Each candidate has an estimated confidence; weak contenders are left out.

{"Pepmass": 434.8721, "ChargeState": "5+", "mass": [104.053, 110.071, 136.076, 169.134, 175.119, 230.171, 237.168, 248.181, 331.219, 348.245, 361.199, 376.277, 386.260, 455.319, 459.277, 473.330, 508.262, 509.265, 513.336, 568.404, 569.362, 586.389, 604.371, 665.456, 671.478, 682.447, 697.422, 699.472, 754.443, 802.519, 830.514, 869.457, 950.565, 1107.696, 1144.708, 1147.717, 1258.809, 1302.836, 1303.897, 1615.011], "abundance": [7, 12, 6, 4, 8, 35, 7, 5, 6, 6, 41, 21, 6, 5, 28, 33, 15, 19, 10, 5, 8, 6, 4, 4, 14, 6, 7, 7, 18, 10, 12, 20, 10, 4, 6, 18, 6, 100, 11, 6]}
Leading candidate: [TMT6plex]-TQPPPK[TMT6plex]LPVGPSHK[TMT6plex], 0.99
Modifications: a TMT 6/10/11-plex tag on the N-terminus, a TMT 6/10/11-plex tag on K6 and a TMT 6/10/11-plex tag on K14
Calculated monoisotopic mass: 2169.3242 Da
Precursor error: -0.1 ppm
Explained intensity: 30%
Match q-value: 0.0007
Protein match: NADH dehydrogenase [ubiquinone] 1 alpha subcomplex subunit 7 (NDUFA7, O95182)
Neutral mass: 2169.324 Da
Residues the ladder does not order: P4-K6, P8-V9, P11-S12
Peak assignments:
  376.277 y1 +K[TMT6plex]
  513.336 y2 +H
  697.422 y4 +PS
  754.443 y5 +G
  950.565 y7 +PV
  1615.011 y11
  331.219 b1 +[TMT6plex]-T
  459.277 b2 +Q
  1107.696 b6
  568.404 int(PK[TMT6plex]L)
  665.456 int(PPK[TMT6plex]L)
  110.071 H immonium
  230.171 intact tag

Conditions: Organism(s): Homo sapiens. The sample: strain: iPSC line with NKX2-1 GFP and SFTPC tdTomato reporters; material: iPSC-derived alveolar epithelial type 2 cells; genotype: doxycycline-inducible KRAS G12D in AAVS1; extract: whole proteome; tmt mix: doxycycline vs vehicle. Proteolysis was carried out with trypsin. MS instrument: Q Exactive HF-X. Multiply charged fragments may be listed at their singly charged m/z, since the data were charge-deconvoluted.